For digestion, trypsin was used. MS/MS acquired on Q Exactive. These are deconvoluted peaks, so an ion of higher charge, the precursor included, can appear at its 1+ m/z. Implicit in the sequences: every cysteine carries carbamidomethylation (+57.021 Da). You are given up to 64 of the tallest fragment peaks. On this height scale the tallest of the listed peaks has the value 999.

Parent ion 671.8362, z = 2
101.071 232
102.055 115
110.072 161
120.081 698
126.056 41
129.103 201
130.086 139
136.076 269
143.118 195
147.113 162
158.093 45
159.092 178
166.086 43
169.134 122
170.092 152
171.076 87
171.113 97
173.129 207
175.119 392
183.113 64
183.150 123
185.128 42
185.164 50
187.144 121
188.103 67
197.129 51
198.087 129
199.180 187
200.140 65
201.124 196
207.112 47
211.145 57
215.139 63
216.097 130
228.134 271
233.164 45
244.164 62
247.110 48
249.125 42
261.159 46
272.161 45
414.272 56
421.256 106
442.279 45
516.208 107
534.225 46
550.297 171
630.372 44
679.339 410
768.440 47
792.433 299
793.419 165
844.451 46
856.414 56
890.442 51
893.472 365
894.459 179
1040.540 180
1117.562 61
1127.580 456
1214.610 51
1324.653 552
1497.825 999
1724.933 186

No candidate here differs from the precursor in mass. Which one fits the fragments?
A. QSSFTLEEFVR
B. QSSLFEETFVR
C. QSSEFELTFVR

A, peptide QSSFTLEEFVR. In terms of matched b and y ions, the counts are 10 for A, 6 for B and 6 for C.

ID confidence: confident, 99%
Assignments:
* 120.081 = imm F
* 1127.580 = y9
* 679.339 = y5
* 175.119 = y1
* 893.472 = y7
* 792.433 = y6
* 101.071 = a1
* 1040.540 = y8
* 550.297 = y4
* 216.097 = b2
* 198.087 = b2-H2O
* 102.055 = imm E
* 421.256 = y3
* 188.103 = a2
* 1214.610 = y10
* 534.225 = b5-NH3
* 158.093 = y1-NH3